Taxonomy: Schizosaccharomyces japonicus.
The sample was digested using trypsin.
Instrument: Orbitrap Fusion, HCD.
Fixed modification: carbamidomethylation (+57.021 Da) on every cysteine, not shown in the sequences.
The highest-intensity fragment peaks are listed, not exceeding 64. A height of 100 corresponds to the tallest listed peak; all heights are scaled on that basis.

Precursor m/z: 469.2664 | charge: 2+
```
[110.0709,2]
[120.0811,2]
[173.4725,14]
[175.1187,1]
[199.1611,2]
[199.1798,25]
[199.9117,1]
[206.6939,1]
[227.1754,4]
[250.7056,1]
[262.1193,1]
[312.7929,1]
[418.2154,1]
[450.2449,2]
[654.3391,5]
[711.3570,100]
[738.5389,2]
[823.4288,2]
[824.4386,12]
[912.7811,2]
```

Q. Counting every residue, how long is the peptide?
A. The peptide has 8 residues.

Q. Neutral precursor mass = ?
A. Applying (m/z − 1.00728) × 2 yields 936.518 Da.

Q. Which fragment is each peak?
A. immonium F at 120.0811, y1 at 175.1187, a2 at 199.1798, b2 at 227.1754, internal GGF at 262.1193, y3 at 450.2449, y5 at 654.3391, y6 at 711.3570, y7 at 824.4386

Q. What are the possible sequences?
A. LIGGFFQR (very high, 99%)

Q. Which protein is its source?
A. Translation elongation factor EF-1 gamma subunit (SJAG_02017, B6JZH7), residues 314 to 321.

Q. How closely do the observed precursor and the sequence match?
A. Calc. m/z 469.2663, error +0.1 ppm.